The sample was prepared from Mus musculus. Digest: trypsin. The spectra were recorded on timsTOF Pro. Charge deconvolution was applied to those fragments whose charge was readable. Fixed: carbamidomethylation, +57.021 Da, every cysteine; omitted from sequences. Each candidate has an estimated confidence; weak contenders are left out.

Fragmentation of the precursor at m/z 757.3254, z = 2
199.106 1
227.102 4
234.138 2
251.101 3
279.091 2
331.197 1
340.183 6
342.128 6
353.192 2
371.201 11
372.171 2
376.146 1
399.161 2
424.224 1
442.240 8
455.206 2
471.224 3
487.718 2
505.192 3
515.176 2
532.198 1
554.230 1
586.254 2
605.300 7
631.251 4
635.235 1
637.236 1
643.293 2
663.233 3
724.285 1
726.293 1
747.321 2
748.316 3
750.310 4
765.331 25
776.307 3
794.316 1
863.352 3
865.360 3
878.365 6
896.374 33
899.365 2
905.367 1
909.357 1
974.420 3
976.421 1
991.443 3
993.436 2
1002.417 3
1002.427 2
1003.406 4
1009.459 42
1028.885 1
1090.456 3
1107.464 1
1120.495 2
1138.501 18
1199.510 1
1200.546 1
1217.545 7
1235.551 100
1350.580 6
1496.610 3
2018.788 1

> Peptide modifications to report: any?
No.

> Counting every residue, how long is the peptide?
The peptide has 12 residues.

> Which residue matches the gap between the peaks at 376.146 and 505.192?
Peak-to-peak difference 129.046; matches glutamate (E), residue mass 129.043.

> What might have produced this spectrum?
YDPELMCYAHSK (near certain)

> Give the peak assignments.
PE-CO internal (199.106), PE internal (227.102), a_2 (251.101), DPE internal (342.128), y_3-H2O (353.192), y_3 (371.201), b_3 (376.146), y_4 (442.240), PELM internal (471.224), b_4 (505.192), CYAH internal (532.198), y_5 (605.300), y_6-H2O (747.321), prec-H2O^2+ (748.316), y_6 (765.331), PELMCY internal (794.316), y_7-H2O (878.365), y_7 (896.374), y_8-H2O (991.443), y_8 (1009.459), y_9-H2O (1120.495), y_9 (1138.501), y_10-H2O (1217.545), y_10 (1235.551), y_11 (1350.580)

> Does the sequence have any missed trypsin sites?
It has none.

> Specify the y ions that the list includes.
y3, y4, y5, y6, y7, y8, y9, y10 and y11.